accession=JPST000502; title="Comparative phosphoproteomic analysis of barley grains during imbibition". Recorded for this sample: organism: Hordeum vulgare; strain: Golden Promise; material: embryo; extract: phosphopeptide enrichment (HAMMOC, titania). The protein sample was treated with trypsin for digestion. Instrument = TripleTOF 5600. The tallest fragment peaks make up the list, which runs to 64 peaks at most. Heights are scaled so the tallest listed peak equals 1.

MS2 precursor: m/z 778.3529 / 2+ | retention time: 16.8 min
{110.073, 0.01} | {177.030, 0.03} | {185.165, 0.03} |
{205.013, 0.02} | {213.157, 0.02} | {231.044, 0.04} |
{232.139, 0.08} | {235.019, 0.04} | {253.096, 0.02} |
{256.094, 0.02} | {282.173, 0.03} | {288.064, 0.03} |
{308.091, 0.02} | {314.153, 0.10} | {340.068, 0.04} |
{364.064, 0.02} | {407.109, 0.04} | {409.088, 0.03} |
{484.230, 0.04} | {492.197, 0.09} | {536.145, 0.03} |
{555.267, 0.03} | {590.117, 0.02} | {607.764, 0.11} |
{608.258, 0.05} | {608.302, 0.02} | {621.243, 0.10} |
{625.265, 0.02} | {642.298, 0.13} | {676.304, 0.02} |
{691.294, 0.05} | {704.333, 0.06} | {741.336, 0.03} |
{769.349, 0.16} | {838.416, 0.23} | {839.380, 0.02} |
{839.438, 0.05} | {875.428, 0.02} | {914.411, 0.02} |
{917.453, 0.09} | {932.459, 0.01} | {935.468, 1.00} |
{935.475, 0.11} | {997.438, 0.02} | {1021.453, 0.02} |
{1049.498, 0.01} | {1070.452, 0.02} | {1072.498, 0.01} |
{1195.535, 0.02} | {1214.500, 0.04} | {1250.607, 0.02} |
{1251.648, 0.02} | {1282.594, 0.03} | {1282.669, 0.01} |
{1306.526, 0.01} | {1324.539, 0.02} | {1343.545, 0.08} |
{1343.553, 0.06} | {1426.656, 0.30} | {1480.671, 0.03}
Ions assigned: 232.139 y2, 484.230 y4, 555.267 y5, 642.298 y6, 838.416 y8, 935.468 y9, 1343.545 y10, 213.157 b2, 621.243 b3, 914.411 b6, 1072.498 b8, 691.294 b11^2+, 625.265 y6-NH3, 917.453 y9-H2O, 185.165 a2, 769.349 prec-H2O^2+, 110.073 H immonium
Interpretation: LVC(gsh)PPVSAHDGR
Confidence: probable
Also possible: none close
Modified residues: glutathionylation on C3
Monoisotopic mass: 1554.6919 Da
Matched intensity: 55%
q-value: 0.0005
Measured neutral mass: 1554.691 Da
Order taken from the database: L1-V2, P5-V6, H9-D10